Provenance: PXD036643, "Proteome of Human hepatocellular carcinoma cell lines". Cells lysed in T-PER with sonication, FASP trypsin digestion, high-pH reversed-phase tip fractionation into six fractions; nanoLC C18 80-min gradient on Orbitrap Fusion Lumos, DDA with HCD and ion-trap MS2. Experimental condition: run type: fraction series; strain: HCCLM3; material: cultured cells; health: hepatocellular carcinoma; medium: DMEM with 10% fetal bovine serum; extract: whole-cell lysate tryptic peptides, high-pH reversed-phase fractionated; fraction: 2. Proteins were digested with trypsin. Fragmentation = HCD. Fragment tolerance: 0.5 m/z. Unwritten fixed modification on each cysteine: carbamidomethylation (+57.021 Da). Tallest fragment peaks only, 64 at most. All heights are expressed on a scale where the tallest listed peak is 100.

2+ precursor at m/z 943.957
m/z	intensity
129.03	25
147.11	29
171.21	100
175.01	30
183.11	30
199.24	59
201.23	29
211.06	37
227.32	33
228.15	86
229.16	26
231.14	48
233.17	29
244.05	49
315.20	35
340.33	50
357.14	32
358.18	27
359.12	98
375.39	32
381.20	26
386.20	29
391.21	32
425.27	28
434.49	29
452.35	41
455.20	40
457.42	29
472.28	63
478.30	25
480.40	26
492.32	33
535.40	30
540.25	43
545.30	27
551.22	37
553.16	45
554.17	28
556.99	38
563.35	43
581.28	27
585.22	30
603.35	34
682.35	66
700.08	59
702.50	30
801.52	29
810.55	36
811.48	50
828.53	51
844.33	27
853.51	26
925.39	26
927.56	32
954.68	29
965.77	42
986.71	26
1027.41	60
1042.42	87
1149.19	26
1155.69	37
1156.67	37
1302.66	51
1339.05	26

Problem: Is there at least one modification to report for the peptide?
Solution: No, none to report.

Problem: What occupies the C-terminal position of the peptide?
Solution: Lysine [K].

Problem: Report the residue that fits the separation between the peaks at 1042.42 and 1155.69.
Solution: The gap is 113.27, which matches leucine or isoleucine (L/I), residue mass 113.08.

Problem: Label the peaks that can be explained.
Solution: 129.03 (y1-H2O+), 147.11 (y1+), 211.06 (b2-NH3+), 228.15 (b2+), 357.14 (b3+), 391.21 (y3+), 455.20 (b4-NH3+), 472.28 (b4+), 492.32 (y4+), 545.30 (y5-H2O+), 563.35 (y5+), 585.22 (b5+), 828.53 (y7+), 925.39 (y8-H2O+), 1042.42 (y9+), 1155.69 (y10+), 1302.66 (y11+)

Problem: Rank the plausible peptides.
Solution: LNEDIFIVDQHATDEK [98%]

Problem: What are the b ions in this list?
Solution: b2, b3, b4 and b5.

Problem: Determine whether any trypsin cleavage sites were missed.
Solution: Count: 0.

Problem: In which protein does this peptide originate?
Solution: Mismatch repair endonuclease PMS2 (PMS2, P54278), residues 691 to 706.